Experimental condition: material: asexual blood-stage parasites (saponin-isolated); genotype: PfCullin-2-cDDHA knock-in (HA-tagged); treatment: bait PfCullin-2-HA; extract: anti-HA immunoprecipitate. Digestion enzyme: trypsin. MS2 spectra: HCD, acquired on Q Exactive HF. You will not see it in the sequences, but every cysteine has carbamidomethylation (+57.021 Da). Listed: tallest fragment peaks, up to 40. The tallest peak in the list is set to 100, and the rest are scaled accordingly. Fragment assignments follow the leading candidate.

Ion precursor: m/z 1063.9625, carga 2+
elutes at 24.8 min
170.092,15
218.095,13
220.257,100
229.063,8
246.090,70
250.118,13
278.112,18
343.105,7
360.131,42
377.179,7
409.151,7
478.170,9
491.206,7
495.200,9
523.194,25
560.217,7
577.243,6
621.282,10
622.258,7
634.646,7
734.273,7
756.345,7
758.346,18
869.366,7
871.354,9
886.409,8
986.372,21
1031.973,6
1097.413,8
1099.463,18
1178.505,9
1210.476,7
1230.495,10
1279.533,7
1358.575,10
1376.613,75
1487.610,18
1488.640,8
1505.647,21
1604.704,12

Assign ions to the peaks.
* 621.282 = y5
* 758.346 = y6
* 886.409 = y7
* 1178.505 = y9
* 1279.533 = y10
* 1376.613 = y11
* 1505.647 = y12
* 1604.704 = y13
* 246.090 = b2
* 360.131 = b3
* 523.194 = b4
* 622.258 = b5
* 869.366 = y7-NH3
* 1358.575 = y11-H2O
* 1487.610 = y12-H2O
* 229.063 = b2-NH3
* 343.105 = b3-NH3
* 734.273 = b6-NH3
* 1488.640 = b12-H2O
* 218.095 = a2
* 495.200 = a4
* 250.118 = int(NY-CO)
* 278.112 = int(NY)
* 377.179 = int(NYV)
* 409.151 = int(MNY)
* 491.206 = int(EPTY)

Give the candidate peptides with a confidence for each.
  NMNYVEPTYEQHDDIMK	99%

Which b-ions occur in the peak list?
b2, b3, b4 and b5.

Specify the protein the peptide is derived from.
Exported protein 3 (PF3D7_1024800, Q8IJF6), residues 963 to 979.

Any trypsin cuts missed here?
No missed cleavages.